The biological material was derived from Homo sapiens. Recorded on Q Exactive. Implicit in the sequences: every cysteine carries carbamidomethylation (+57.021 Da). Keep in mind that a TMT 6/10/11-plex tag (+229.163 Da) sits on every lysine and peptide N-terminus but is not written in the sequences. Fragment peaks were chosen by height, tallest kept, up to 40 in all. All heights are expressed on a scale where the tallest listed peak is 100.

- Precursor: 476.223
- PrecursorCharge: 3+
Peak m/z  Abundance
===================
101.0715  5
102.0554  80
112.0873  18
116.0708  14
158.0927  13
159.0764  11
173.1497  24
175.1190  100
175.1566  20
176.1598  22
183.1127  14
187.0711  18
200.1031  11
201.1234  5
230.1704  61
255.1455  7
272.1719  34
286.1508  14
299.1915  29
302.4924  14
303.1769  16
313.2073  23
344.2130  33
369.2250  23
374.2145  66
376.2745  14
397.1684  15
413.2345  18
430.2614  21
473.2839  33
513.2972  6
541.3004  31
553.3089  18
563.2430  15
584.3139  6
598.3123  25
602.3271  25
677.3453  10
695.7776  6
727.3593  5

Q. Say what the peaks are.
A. y1 +R 175.1190; y2 +Q 303.1769; y3 +A 374.2145; y4 +V 473.2839; y5 +E 602.3271; b1 +N 344.2130; y1-NH3 158.0927; y2-NH3 286.1508; y5-H2O 584.3139; b2-H3PO4 413.2345; b4-H3PO4 598.3123; b5-H3PO4 727.3593; int. GE-CO 159.0764; int. GE 187.0711; int. AQ 200.1031; imm(Q) 101.0715; imm(E) 102.0554; imm(R-NH3) 112.0873; intact tag 230.1704

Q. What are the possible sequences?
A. NS[Phospho]QGEEVAQR
Confidence: almost certain